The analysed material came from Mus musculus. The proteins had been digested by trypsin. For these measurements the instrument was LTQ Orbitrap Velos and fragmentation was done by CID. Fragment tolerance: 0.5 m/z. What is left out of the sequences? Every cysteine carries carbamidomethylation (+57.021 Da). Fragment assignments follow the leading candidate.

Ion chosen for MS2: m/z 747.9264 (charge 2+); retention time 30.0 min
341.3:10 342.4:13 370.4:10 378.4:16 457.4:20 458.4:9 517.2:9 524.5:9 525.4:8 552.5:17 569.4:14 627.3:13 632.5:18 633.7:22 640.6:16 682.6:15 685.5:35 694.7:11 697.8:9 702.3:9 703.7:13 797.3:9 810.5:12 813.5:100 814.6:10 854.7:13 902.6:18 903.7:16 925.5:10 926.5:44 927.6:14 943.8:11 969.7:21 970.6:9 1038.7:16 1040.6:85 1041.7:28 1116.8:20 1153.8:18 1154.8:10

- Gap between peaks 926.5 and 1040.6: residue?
  The gap comes to 114.1. The residue that fits is asparagine (N), residue mass 114.0.

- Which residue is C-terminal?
  It is lysine (K).

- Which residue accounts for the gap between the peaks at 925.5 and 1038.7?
  Between the peaks lies a gap of 113.2, matching leucine or isoleucine (L/I), for which the residue mass is 113.1.

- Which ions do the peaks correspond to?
  y4 370.4
y5 457.4
y7 685.5
y8 813.5
y9 926.5
y10 1040.6
y11 1153.8
b3 342.4
b5 569.4
b7 810.5
b8 925.5
b9 1038.7
b5-NH3 or y6-H2O 552.5
b6 or y13-H2O^2 682.6
y8 13C 814.6
y9 13C 927.6
y10 13C 1041.7
y11 13C 1154.8

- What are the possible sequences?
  {"IDLLNLQDLSSGAK(+8)": "99%"}

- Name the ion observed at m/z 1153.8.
  At m/z 1153.8 the ion is y11, which denotes the last 11 residues (LNLQDLSSGAK), charge 1+.